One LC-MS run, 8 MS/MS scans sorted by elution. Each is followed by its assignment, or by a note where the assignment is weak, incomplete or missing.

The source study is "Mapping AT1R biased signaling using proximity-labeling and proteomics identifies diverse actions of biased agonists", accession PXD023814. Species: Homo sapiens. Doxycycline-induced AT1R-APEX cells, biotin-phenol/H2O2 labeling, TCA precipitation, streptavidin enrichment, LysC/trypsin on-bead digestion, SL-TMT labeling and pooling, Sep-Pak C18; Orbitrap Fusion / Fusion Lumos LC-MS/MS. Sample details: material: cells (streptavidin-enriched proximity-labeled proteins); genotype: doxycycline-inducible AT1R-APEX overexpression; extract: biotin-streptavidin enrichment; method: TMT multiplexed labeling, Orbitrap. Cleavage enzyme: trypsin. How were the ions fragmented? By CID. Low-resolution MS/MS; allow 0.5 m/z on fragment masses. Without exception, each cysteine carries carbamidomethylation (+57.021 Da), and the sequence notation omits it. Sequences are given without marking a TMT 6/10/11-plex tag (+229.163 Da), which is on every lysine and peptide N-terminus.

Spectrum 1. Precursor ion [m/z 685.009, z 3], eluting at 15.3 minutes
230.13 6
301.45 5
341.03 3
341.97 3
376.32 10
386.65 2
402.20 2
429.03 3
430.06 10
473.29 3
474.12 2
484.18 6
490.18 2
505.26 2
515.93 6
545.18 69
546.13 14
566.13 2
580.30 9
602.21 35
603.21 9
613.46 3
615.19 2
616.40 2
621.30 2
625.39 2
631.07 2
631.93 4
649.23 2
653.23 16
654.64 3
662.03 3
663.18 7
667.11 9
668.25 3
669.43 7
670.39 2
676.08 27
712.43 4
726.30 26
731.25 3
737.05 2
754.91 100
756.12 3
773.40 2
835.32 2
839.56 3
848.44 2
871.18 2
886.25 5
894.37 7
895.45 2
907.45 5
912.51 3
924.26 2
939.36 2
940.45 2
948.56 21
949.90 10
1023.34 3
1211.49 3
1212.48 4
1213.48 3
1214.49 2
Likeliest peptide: AEDAREEEYEPEK
Conf.: near certain
Theoretical neutral mass: 2052.0053 Da; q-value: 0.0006; Observed mass: 2052.005 Da
Fragment matches: {"y1": 376.32, "a2": 402.20, "b2": 430.06, "y2": 505.26, "b3": 545.18, "b3 iso1": 546.13, "b8^2": 580.30, "y3": 602.21, "y3 iso1": 603.21, "b4": 616.40, "b9-17^2 or b9-18^2": 653.23, "b10^2": 726.30, "y4": 731.25, "y10^2": 754.91, "y5": 894.37, "y5 iso1": 895.45, "y6": 1023.34}

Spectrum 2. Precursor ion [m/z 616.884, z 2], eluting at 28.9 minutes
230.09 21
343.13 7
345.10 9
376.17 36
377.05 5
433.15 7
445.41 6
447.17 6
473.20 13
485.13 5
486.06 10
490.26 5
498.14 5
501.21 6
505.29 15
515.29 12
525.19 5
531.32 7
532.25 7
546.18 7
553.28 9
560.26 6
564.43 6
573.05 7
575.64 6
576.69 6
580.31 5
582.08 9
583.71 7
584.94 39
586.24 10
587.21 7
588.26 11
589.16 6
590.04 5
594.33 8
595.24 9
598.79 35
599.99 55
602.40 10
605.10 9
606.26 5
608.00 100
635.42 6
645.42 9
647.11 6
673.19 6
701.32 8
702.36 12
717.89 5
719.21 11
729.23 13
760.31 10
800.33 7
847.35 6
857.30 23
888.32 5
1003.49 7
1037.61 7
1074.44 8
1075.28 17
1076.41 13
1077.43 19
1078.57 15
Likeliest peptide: DQLSIAK
Conf.: likely
Observed mass: 1231.753 Da
Fragment matches: {"b1": 345.10, "y1": 376.17, "y1 iso1": 377.05, "y2": 447.17, "b2": 473.20, "y3": 560.26, "b3": 586.24, "p-18^2": 608.00, "b4": 673.19, "y5": 760.31, "b6": 857.30}

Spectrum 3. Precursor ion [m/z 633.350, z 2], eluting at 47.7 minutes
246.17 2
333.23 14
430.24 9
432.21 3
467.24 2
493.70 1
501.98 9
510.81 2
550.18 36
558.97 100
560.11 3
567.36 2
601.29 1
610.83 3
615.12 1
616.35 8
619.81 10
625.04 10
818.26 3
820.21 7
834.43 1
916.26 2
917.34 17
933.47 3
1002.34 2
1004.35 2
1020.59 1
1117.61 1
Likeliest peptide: unidentified
Observed mass: 1264.685 Da

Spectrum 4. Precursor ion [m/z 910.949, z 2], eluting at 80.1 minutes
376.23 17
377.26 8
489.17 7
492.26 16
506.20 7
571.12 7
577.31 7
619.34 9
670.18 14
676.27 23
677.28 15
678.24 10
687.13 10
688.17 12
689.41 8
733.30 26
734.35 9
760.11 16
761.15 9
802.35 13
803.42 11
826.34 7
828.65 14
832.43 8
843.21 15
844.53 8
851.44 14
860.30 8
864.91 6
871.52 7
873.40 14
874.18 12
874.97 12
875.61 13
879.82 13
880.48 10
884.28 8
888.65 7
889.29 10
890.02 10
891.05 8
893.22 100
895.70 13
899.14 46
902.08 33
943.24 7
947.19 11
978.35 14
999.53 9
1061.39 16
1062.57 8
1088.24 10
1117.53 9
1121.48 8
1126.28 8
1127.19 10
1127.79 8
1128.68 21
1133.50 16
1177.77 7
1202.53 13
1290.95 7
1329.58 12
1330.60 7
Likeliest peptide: unidentified
Observed mass: 1819.883 Da

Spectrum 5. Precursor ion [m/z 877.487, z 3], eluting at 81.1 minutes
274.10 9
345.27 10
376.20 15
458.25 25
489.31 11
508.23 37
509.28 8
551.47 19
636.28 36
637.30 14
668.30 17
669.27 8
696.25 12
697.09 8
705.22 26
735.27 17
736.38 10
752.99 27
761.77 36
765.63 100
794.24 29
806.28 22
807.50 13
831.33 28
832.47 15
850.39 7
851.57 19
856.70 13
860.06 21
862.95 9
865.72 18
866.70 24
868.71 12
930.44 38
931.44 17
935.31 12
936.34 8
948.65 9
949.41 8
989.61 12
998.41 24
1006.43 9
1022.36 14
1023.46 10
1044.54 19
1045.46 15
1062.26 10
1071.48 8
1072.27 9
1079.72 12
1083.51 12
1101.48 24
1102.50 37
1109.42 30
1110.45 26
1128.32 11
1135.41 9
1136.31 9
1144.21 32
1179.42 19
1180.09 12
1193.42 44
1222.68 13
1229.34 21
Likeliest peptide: EVPLYVNGPPIISSEAVQYAVR
Conf.: near certain
Theoretical neutral mass: 2629.4318 Da; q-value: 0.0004; Observed mass: 2629.439 Da
Fragment matches: {"y2": 274.10, "y3": 345.27, "b2": 458.25, "y4": 508.23, "y4 iso1": 509.28, "y5": 636.28, "y5 iso1": 637.30, "b4 or y12^2": 668.30, "y6": 735.27, "y6 iso1": 736.38, "b12^2": 761.77, "y14^2": 765.63, "y7": 806.28, "b5": 831.33, "b5 iso1": 832.47, "b6": 930.44, "b6 iso1": 931.44, "y8": 935.31, "y8 iso1": 936.34, "b16^2": 948.65, "b17^2": 998.41, "y9": 1022.36, "y9 iso1": 1023.46, "b7": 1044.54, "b7 iso1": 1045.46, "b18^2": 1062.26, "b8-18": 1083.51, "b8": 1101.48, "y10": 1109.42, "y10 iso1": 1110.45, "y11": 1222.68}

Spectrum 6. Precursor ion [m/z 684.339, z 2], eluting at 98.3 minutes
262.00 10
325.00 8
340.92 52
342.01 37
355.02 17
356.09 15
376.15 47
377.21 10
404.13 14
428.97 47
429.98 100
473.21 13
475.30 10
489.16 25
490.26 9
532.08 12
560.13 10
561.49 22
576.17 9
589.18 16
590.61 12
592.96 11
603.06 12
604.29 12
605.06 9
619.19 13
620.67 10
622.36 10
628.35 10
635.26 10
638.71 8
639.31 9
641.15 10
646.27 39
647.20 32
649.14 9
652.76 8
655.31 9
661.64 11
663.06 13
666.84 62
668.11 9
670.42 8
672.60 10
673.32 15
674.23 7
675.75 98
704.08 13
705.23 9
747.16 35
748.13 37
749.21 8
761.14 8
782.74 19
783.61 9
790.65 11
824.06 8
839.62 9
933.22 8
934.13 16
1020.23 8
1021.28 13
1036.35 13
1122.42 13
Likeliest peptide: no reliable match
Observed mass: 1366.663 Da

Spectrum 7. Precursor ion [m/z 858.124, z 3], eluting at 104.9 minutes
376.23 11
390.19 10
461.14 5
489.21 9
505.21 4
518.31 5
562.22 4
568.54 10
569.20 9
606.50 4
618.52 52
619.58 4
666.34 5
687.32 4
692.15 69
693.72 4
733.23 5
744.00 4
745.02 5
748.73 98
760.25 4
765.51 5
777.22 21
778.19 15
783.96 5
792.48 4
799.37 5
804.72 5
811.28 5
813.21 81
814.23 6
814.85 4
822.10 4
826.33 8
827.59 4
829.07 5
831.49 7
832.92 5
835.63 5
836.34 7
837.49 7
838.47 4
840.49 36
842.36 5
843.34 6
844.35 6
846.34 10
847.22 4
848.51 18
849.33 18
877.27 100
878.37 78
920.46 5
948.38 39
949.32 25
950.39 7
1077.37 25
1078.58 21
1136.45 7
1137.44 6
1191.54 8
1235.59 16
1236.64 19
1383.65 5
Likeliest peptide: TAEFVPYVVFIEAPDFETLR
Conf.: very likely
Theoretical neutral mass: 2571.3464 Da; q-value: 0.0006; Observed mass: 2571.350 Da
Fragment matches: {"y4": 518.31, "b10^2": 692.15, "b11^2": 748.73, "b5": 777.22, "b12^2": 813.21, "a6": 846.34, "b13^2": 848.51, "y7": 877.27, "y8": 948.38, "y8 iso1": 949.32, "y9": 1077.37, "b8": 1136.45, "b8 iso1": 1137.44, "b9": 1235.59}

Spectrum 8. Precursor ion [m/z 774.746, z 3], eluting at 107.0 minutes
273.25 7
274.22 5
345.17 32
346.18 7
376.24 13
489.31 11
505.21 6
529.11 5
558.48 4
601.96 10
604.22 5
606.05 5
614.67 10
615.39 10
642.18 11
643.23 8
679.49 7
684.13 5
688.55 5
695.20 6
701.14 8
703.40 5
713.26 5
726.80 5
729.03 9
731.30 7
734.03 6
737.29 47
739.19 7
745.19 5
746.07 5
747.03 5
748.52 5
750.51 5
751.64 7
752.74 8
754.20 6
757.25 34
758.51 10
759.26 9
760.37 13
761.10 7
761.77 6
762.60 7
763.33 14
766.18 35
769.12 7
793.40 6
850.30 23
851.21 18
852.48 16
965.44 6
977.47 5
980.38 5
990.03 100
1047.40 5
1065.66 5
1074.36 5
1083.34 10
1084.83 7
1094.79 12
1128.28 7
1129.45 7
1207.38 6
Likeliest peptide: no confident match
Observed mass: 2321.216 Da